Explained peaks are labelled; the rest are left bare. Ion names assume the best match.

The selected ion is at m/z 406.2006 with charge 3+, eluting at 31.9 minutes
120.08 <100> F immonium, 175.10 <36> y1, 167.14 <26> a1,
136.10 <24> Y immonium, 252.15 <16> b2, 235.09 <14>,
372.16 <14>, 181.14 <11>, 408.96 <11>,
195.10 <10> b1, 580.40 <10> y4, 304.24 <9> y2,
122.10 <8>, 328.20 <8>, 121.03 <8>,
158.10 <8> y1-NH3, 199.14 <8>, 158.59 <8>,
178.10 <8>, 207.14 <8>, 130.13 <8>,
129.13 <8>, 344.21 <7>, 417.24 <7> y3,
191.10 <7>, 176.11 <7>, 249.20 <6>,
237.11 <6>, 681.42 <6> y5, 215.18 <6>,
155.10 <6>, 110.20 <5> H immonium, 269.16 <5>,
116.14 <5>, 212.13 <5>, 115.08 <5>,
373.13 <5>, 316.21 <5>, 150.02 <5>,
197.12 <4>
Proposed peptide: (cam)-HGHFTYIER
Probability: 0.35
Could also be: H(cam)GHFTYIER (0.35)

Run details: Digestion protease: trypsin. Fragmentation was done with HCD. Low-resolution MS/MS; allow 0.5 m/z on fragment masses.